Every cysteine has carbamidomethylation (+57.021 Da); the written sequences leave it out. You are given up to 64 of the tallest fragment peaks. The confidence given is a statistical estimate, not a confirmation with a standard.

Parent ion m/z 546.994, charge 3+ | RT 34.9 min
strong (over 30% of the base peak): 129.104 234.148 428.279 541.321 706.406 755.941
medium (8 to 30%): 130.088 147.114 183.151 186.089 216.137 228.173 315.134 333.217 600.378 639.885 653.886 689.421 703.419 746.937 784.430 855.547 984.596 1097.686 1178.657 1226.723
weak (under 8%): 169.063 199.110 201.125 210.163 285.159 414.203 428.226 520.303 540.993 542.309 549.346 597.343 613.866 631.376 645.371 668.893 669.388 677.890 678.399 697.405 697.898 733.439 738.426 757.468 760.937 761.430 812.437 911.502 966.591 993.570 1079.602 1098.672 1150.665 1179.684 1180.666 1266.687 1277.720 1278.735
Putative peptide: KVGQEIEVRPGIVSK (99%)
Mods: none; Chemical formula: C72H127N21O22; Source protein: Eukaryotic translation initiation factor 2 subunit 3 (EIF2S3, P41091); Protein positions: 289-303; Order not fixed by the main ion series: V8-R9, P10-G11
Annotated peaks: y1 +K at 147.114; y2 +S at 234.148; y3 +V at 333.217; y6 +PGI at 600.378; y8 +VR at 855.547; y8^2 at 428.279; y9 +E at 984.596; y10 +I at 1097.686; y10^2 at 549.346; y11 +E at 1226.723; y11^2 at 613.866; y12^2 +Q at 677.890; y13^2 +G at 706.406; y14^2 +V at 755.941; b2 +KV at 228.173; b7 at 784.430; b9^2 +VR at 520.303; b11^2 +PG at 597.343; b12^2 +I at 653.886; b13^2 +V at 703.419; b14^2 +S at 746.937; y1-H2O at 129.104; y1-NH3 at 130.088; y2-H2O at 216.137; y9-H2O at 966.591; y12-H2O^2 at 668.893; y12-NH3^2 at 669.388; y13-H2O^2 at 697.405; y13-NH3^2 at 697.898; b2-H2O at 210.163; b12-NH3^2 at 645.371; b14-NH3^2 at 738.426; p-H2O^3 at 540.993; p-NH3^3 at 541.321; internal-GQ at 186.089; internal-VGQ at 285.159; internal-GQE at 315.134; internal-VGQE at 414.203

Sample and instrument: Species: Homo sapiens. Fragmentation method: HCD.